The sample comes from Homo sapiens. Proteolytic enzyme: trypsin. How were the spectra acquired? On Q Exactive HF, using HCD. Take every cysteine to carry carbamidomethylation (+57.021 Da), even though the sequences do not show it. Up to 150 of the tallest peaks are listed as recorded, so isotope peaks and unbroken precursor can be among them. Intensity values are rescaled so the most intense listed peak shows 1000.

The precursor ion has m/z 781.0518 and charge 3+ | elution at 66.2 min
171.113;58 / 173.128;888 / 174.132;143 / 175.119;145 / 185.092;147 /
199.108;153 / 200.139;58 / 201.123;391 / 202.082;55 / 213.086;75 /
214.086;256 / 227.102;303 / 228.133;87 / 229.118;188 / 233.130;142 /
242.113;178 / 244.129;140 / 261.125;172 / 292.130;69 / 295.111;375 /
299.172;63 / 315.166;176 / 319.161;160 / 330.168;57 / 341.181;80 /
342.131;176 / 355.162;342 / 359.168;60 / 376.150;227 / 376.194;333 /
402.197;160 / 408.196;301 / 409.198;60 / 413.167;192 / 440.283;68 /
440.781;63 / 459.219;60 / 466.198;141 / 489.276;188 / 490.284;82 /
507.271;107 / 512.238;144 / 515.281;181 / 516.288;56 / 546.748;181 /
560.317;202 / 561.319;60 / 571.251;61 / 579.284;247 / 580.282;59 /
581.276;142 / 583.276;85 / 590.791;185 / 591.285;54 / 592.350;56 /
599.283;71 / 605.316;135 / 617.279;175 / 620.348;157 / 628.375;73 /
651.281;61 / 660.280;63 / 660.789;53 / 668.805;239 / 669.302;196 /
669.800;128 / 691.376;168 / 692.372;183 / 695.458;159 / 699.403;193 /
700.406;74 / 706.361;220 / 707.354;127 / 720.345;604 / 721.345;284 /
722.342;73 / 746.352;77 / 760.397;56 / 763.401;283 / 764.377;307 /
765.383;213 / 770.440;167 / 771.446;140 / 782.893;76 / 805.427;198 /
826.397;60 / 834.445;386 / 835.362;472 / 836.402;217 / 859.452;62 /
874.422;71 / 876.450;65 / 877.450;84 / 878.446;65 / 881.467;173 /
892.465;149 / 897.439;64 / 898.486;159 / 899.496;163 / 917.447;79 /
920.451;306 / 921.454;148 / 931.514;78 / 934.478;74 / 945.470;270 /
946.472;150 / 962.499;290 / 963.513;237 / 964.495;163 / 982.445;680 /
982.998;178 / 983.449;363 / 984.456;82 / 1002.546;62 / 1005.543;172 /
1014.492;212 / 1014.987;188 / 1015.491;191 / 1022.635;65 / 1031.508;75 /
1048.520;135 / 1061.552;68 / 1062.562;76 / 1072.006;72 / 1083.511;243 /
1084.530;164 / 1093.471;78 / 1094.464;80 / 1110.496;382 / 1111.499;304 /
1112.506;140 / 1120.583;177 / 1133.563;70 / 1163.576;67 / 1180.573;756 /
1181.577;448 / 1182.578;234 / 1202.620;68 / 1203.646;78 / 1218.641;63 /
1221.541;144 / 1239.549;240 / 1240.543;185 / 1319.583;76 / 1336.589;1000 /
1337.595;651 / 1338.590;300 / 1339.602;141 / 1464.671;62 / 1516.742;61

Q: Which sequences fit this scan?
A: FM[Oxidation]LVLASNLPEQFDCAINSR
Confidence in the match: 99%

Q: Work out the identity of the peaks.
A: 175.119: y1, 295.111: b2, 299.172: int. AIN, 315.166: int. SNL, 355.162: int. PEQ, 359.168: y3-17, 376.194: y3, 408.196: b3, 409.198: b3 iso1, 489.276: y4, 490.284: y4 iso1, 507.271: b4, 546.748: y9-18^2, 560.317: y5, 561.319: y5 iso1, 592.350: a5, 620.348: b5, 660.280: y11-17^2, 668.805: y11^2, 669.302: y11^2 iso1, 669.800: y11^2 iso2, 691.376: b6, 720.345: y6, 721.345: y6 iso1, 722.342: y6 iso2, 760.397: b7-18, 835.362: y7, 892.465: b8, 982.445: y8, 983.449: y8 iso1, 984.456: y8 iso2, 1005.543: b9, 1093.471: y9-17, 1110.496: y9, 1111.499: y9 iso1, 1112.506: y9 iso2, 1221.541: y10-18, 1239.549: y10, 1240.543: y10 iso1, 1319.583: y11-17, 1336.589: y11, 1337.595: y11 iso1, 1338.590: y11 iso2, 1339.602: y11 iso3

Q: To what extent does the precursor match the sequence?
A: With a calculated m/z of 781.0487, the error comes to +4.0 ppm.

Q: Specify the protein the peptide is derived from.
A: ATPase family AAA domain-containing protein 3B (ATAD3B, Q5T9A4), residues 447 to 466.

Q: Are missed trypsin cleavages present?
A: None.